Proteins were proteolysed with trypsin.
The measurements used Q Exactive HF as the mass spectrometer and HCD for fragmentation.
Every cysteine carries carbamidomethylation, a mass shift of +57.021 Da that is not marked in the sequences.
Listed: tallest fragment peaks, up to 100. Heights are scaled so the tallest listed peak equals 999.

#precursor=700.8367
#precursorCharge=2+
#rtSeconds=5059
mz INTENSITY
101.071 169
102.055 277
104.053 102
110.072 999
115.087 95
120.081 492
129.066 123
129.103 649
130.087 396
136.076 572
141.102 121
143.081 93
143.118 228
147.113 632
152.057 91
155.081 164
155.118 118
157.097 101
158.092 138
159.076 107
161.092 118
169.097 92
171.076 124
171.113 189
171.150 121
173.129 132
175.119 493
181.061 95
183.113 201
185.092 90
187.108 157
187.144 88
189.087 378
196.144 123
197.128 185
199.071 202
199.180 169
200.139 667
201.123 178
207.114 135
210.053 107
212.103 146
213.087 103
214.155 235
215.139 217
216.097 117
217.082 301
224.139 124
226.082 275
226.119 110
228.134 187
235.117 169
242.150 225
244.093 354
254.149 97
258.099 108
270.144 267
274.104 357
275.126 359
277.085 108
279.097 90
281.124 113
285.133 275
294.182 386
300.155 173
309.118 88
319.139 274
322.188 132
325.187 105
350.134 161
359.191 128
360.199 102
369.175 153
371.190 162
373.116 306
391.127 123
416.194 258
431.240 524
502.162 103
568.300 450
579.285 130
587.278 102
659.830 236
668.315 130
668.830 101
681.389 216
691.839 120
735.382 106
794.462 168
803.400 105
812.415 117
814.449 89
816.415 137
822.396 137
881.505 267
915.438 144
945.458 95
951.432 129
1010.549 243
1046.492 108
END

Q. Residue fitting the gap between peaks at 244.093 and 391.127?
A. The peaks are 147.034 apart, matching methionine (M) with oxidation with residue mass 147.035.

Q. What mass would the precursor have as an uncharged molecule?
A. 1399.659 Da, where the mass equals 2 times (m/z − 1.00728).

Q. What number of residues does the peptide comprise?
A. It contains 11 residues.

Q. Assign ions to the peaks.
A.
| m/z | ion |
|---|---|
| 110.072 | H immonium |
| 129.103 | y1-H2O |
| 147.113 | y1 |
| 431.240 | y3 |
| 120.081 | F immonium |
| 568.300 | y4 |
| 130.087 | y1-NH3 |
| 294.182 | y2 |
| 244.093 | b2 |
| 373.116 | b3-H2O |
| 102.055 | a1 |
| 226.082 | b2-H2O |
| 881.505 | y7 |
| 1010.549 | y8 |
| 681.389 | y5 |
| 794.462 | y6 |
| 579.285 | y9²⁺ |
| 391.127 | b3 |
| 691.839 | precursor-H2O²⁺ |
| 216.097 | a2 |
| 502.162 | b4-H2O |
| 104.053 | M immonium |

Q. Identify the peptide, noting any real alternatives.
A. ENM[Oxidation]ESLIHHFK, almost certain

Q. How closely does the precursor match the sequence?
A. Calculated m/z: 700.8350; error: +2.4 ppm.

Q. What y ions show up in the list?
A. y1, y2, y3, y4, y5, y6, y7, y8 and y9.

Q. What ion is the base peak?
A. m/z 110.072 is labelled H immonium, which refers to the immonium ion of histidine.

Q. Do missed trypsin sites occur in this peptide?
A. No site was missed.